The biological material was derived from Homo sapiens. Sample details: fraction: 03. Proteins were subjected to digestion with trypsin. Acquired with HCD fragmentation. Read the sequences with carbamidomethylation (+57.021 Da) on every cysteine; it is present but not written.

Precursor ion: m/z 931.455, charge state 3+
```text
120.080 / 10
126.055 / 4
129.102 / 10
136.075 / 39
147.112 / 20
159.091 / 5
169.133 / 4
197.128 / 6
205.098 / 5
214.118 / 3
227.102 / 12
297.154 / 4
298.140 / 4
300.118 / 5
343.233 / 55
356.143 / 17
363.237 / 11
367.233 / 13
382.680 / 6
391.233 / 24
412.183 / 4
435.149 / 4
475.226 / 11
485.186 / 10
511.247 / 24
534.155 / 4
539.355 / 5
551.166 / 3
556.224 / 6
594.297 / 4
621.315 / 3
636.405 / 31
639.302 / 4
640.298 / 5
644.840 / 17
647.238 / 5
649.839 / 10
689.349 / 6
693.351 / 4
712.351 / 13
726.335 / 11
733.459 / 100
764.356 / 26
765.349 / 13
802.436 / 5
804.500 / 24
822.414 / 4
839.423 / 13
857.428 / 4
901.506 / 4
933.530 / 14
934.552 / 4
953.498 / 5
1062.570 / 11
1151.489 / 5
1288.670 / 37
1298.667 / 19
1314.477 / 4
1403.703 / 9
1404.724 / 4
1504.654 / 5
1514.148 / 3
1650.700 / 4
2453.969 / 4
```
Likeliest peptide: QSVNVESILGNSCDPEEEAPPPVPVK isolated at M+1, probability 0.90
PTMs: only the fixed ones | Monoisotopic mass: 2790.3382 Da
Fragment assignments:
y7	733.459
y3	343.233
y12	1288.670
y6	636.405
internal PPPV	391.233
b5-NH3	511.247
y8	804.500
y1	147.112
internal PEE	356.143
y12 2+	644.840
y9	933.530
y7 2+	367.233
b8-H2O	839.423
internal PE	227.102
y10	1062.570
b7-H2O	726.335
y1-H2O	129.102
internal PEEE	485.186
y13	1403.703
internal PV	197.128
internal PEEEA	556.224
y5	539.355
b9-NH3	953.498
b6-NH3	640.298
internal PV-CO	169.133
b6-H2O	639.302
b4-NH3	412.183
b3-NH3	298.140
b3-H2O	297.154
b8	857.428
y13-H2O 2+	693.351
internal VN	214.118